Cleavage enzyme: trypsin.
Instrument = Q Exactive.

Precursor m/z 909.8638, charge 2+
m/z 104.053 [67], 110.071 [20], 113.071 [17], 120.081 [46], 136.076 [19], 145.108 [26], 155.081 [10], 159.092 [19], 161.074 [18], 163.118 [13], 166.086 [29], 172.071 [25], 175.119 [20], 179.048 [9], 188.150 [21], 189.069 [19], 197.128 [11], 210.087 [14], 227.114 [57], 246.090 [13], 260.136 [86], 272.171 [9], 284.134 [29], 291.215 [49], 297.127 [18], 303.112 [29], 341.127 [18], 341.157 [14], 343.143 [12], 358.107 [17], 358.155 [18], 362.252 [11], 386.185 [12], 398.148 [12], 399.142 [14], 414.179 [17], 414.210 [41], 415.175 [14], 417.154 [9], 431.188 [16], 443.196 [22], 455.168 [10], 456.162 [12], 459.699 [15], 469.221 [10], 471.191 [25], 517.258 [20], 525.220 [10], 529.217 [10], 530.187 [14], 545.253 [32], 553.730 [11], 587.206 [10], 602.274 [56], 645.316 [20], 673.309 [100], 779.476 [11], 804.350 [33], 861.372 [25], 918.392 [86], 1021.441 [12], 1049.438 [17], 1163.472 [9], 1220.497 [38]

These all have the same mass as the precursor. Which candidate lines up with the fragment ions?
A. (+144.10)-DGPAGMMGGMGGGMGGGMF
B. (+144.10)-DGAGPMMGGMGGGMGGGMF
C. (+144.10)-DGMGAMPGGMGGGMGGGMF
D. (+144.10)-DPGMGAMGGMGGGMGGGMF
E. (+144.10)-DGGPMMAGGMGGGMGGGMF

Answer: D

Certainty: 0.99
Ions assigned: immonium M at 104.053, immonium F at 120.081, tag ion at 145.108, internal-PG at 155.081, internal-GM-CO at 161.074, y1 at 166.086, internal-GGG at 172.071, internal-GM at 189.069, internal-GMG at 246.090, b1 at 260.136, y2 at 297.127, internal-GGMG at 303.112, internal-PGMG at 343.143, internal-PGMGA at 414.179, b3 at 414.210, a4 at 517.258, b4 at 545.253, b5 at 602.274, a6 at 645.316, b6 at 673.309, b7 at 804.350, b8 at 861.372, b9 at 918.392, a10 at 1021.441, b10 at 1049.438, b12 at 1163.472, b13 at 1220.497